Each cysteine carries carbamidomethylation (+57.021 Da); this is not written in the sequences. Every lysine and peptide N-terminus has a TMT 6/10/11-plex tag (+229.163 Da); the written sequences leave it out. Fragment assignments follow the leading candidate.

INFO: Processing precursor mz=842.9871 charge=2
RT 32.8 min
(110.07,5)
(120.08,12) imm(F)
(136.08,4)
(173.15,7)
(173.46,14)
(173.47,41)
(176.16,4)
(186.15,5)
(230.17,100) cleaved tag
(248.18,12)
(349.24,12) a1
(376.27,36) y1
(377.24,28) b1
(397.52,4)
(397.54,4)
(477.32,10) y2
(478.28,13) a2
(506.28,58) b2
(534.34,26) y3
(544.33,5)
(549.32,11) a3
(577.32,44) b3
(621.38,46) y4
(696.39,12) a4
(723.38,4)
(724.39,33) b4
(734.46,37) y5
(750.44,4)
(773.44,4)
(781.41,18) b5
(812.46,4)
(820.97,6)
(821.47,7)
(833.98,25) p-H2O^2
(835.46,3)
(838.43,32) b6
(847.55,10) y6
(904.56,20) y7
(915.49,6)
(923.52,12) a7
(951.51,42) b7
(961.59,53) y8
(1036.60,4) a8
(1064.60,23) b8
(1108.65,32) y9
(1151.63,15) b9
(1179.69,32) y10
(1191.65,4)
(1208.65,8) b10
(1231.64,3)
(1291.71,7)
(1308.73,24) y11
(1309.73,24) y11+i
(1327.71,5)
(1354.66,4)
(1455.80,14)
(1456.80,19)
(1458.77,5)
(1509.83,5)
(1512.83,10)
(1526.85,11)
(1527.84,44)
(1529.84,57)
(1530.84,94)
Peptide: FEAFGGLLSGTK (confidence 0.99)
Modifications: only the fixed ones
Formula: C73[13C]8H127N15[15N]2O21
Calculated monoisotopic mass: 1683.9602 Da
Share of listed intensity explained: 67%
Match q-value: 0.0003
Source protein: Trehalase (CTHT_0062430, G0SE50)
Protein positions: 601-612
Neutral mass: 1683.960 Da

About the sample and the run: The biological source of the sample is Thermochaetoides thermophila. Mycelium ground in liquid nitrogen, phenol extraction, trypsin digestion, TMT-10plex labelling, high-pH reversed-phase fractionation; HILIC glycopeptide enrichment with PNGase F deglycosylation; nanoLC-MS/MS data-dependent acquisition on Orbitrap. Sample conditions: strain: CGMCC 3.17990; material: mycelium; medium: CCM medium; time: 3 days growth; temperature: 30, 50 and 55 °C mixed in one TMT set; fraction: 7. The proteins underwent trypsin digestion. The peptide ions were fragmented by HCD; the mass spectrometer was Q Exactive Plus.